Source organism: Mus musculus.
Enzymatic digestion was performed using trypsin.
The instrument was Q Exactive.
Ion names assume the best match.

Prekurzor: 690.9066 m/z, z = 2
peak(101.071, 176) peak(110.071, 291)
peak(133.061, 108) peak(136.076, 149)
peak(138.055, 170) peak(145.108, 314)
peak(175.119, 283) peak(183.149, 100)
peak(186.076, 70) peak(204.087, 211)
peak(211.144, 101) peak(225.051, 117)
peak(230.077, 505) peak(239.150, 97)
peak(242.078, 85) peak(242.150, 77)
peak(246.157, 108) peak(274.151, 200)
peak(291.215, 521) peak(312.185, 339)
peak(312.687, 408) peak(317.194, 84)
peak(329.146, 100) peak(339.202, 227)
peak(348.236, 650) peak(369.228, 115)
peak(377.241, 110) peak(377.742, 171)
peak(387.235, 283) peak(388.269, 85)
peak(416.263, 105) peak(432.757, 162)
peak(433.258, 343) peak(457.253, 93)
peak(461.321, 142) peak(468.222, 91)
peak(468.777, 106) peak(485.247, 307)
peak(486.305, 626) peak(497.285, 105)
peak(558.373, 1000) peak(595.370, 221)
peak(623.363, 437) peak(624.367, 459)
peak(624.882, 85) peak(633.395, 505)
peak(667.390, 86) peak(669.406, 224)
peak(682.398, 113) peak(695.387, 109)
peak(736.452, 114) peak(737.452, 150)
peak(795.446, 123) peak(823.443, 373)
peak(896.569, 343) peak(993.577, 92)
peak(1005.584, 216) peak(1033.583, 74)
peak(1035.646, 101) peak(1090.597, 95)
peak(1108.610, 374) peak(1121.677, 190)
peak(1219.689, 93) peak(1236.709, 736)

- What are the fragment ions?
  291.22: y1
348.24: y2
461.32: y3
558.37: y4
896.57: y7
633.40: y10²⁺
230.08: b2
329.15: b3
485.25: b4
695.39: b6
823.44: b7
1033.58: b9
1090.60: b10
669.41: y5-NH3
1035.65: y8-NH3
624.88: y10-NH3²⁺
468.22: b4-NH3
457.25: a4
667.39: a6
795.45: a7
1005.58: a9
682.40: precursor-NH3²⁺
339.20: internal PLQ
101.07: imm. Q
145.11: cleaved tag

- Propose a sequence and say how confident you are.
  DNVRPLQPLGK[+144.1021]
Confidence in the match: confident, 99%
Alternatives: -

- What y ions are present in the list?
  y1, y2, y3, y4, y7 and y10.